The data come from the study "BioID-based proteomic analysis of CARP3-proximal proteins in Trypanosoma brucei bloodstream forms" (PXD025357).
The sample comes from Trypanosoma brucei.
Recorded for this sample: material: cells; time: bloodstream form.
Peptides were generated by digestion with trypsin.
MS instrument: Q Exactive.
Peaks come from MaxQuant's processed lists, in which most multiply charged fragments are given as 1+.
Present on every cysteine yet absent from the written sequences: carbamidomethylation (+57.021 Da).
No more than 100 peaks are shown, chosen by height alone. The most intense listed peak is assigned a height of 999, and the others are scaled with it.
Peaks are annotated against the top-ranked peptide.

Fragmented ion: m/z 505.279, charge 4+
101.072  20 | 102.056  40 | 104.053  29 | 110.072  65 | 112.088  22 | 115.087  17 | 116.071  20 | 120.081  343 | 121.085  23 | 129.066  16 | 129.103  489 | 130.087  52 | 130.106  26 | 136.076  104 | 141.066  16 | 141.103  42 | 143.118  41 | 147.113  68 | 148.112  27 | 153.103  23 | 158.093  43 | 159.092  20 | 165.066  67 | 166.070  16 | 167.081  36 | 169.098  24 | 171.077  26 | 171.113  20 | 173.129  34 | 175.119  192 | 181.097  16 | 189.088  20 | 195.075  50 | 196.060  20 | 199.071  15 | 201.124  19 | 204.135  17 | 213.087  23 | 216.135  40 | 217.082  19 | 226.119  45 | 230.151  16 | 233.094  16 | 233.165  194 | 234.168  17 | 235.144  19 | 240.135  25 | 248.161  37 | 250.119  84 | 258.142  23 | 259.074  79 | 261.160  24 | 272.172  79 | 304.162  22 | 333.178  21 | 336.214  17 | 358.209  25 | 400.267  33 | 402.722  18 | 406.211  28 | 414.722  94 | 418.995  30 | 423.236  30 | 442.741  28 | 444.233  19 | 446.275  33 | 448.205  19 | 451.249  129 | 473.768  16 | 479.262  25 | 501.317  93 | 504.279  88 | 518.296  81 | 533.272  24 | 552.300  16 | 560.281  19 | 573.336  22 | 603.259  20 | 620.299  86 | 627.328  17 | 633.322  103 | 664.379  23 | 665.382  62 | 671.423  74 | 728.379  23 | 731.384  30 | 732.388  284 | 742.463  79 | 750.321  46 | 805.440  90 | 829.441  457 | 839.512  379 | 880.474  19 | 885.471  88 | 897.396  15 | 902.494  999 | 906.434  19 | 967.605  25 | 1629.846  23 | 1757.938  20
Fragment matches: immonium E 102.056 | immonium R-NH3 112.088 | immonium F 120.081 | immonium F isotope 121.085 | y1-NH3 158.093 | y1 175.119 | internal PAG 226.119 | a2 233.165 | a2 isotope 234.168 | y7^3+ 248.161 | b2 261.160 | y2 272.172 | y6^2+ 336.214 | y3 400.267 | y4 501.317 | b4 518.296 | y6 671.423 | y7 742.463 | y8 839.512 | y9 967.605 | y15 1629.846 | y16 1757.938
Assignment: FIKEETDTSKPAGLTKPR [99%]
PTMs: none
Theoretical neutral mass: 2017.0844 Da
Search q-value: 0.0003
Protein's organism: Trypanosoma brucei